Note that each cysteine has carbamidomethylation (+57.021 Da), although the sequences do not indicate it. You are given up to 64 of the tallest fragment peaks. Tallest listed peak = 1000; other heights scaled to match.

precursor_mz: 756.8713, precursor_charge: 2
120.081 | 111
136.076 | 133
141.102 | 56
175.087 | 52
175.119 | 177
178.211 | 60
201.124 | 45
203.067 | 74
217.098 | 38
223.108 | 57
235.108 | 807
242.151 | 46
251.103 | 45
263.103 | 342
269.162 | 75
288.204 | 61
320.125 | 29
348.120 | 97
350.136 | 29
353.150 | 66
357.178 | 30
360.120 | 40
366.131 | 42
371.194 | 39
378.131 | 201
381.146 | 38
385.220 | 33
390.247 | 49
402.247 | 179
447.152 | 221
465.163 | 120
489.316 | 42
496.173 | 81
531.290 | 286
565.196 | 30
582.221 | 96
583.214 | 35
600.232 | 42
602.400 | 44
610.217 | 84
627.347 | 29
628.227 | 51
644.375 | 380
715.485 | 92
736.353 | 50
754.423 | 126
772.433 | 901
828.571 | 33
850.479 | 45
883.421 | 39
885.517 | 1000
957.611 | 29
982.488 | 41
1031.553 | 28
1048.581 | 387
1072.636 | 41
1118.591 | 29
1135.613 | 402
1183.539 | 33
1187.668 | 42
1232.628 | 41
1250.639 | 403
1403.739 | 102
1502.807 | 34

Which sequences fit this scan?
{"DFN(deam)SYIQLENLR": 0.99}

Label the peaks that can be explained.
175.119 y1, 288.204 y2, 402.247 y3, 531.290 y4, 644.375 y5, 772.433 y6, 885.517 y7, 1048.581 y8, 1135.613 y9, 1250.639 y10, 263.103 b2, 378.131 b3, 465.163 b4, 628.227 b5, 385.220 y3-NH3, 627.347 y5-NH3, 754.423 y6-H2O, 1031.553 y8-NH3, 1118.591 y9-NH3, 1232.628 y10-H2O, 360.120 b3-H2O, 447.152 b4-H2O, 610.217 b5-H2O, 235.108 a2, 350.136 a3, 600.232 a5, 203.067 internal N(deam)S, 223.108 internal SY-CO, 242.151 internal IQ, 251.103 internal SY, 348.120 internal N(deam)SY-H2O, 357.178 internal LEN, 366.131 internal N(deam)SY, 371.194 internal QLE, 120.081 Imm-F, 136.076 Imm-Y

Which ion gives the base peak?
The peak at m/z 885.517 comes from y7, that is, the last 7 residues (IQLENLR), charge 1+.

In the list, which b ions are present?
b2, b3, b4 and b5.

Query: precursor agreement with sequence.
Theory gives m/z 756.8701; the error is then +1.6 ppm.

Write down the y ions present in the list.
y1, y2, y3, y4, y5, y6, y7, y8, y9 and y10.